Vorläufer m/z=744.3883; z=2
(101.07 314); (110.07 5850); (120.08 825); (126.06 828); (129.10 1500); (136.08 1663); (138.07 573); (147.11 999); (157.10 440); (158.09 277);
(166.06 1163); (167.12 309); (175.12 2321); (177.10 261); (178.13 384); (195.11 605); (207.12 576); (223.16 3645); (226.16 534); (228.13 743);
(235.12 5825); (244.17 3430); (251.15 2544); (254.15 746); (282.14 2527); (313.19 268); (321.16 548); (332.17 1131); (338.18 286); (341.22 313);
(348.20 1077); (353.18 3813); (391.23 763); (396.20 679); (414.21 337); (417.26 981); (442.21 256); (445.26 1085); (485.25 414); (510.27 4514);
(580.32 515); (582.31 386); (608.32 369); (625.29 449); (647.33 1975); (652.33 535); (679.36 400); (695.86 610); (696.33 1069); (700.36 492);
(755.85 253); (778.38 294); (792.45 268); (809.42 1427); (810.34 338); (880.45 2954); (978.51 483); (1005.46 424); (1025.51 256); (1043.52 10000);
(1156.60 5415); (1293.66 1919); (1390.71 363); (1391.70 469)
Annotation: 175.12: y1 +R; 338.18: y2 +Y; 510.27: y4 +TA; 625.29: y5 +D; 696.33: y6 +A; 809.42: y7 +I; 880.45: y8 +A; 1043.52: y9 +Y; 1156.60: y10 +I; 1293.66: y11 +H; 647.33: y11^2+; 1390.71: y12 +P; 695.86: y12^2+; 195.11: b2 +PP; 332.17: b3 +H; 445.26: b4 +I; 608.32: b5 +Y; 679.36: b6 +A; 792.45: b7 +I; 978.51: b9 +AD; 158.09: y1-NH3; 321.16: y2-NH3; 396.20: y7-H2O^2+; 1025.51: y9-H2O; 177.10: b2-H2O; 167.12: a2; 417.26: a4; 580.32: a5; 207.12: internal PH-CO; 223.16: internal HI-CO; 235.12: internal PH; 251.15: internal HI; 348.20: internal PHI; 414.21: internal HIY; 485.25: internal HIYA; 582.31: internal PHIYA; 110.07: imm(H); 136.08: imm(Y); 1391.70: y12 13C
Candidates, best first: {"PPHIYAIADTAYR": 0.99}
Precursor mass error: +3.5 ppm | Explained intensity: 74% | Backbone bonds with an ion: 11 of 12 | Source protein: Myosin-11 (MYH11, P35749) | Location: 151-163 | Precursor neutral mass: 1486.762 Da | Stretches of unproven order: T10-A11

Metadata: Biological source: Homo sapiens. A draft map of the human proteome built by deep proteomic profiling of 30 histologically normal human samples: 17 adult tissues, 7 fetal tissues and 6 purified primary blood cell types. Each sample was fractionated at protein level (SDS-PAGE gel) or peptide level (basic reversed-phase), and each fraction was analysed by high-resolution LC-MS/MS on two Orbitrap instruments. Fragmentation technique: HCD.